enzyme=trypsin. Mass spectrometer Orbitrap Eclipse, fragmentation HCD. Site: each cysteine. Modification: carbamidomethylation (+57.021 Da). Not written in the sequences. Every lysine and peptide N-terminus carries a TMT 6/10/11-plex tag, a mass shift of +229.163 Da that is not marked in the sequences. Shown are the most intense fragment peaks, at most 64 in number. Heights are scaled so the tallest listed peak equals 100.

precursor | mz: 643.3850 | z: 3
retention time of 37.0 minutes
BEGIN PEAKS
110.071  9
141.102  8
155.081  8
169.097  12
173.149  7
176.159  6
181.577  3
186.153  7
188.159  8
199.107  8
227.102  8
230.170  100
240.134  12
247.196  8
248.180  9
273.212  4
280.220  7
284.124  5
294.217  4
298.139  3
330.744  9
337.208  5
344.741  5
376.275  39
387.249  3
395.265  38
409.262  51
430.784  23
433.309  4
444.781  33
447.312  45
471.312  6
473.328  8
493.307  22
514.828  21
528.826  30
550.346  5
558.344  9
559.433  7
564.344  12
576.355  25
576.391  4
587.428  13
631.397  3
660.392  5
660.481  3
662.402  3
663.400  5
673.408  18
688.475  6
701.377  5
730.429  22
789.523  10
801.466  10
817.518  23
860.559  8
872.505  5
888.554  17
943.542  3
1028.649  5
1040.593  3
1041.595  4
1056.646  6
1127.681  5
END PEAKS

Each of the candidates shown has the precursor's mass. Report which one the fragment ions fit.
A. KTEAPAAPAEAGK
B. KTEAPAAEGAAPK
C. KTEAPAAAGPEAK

Best fit: C
The matched b and y ions number 18 for A, 19 for B and 23 for C.

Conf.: 0.99
Ion assignments:
230.170 whole tag
409.262 b3++
447.312 y2
376.275 y1
444.781 b4++
528.826 b6++
576.355 y3
817.518 b3
493.307 b5++
730.429 y5
673.408 y4
888.554 b4
587.428 b1
564.344 b7++
169.097 AP internal
240.134 APA internal
789.523 a3
801.466 y6
558.344 y3-H2O
860.559 a4
199.107 PE-CO internal
227.102 PE internal
141.102 AP-CO internal
155.081 GP internal
559.433 a1
688.475 b2
1056.646 b6
1028.649 a6
284.124 GPE internal
344.741 b2++
337.208 y4++
1127.681 b7
872.505 y7
294.217 b1++
1041.595 y9 iso1
660.481 a2
1040.593 y9
298.139 EAP internal
943.542 y8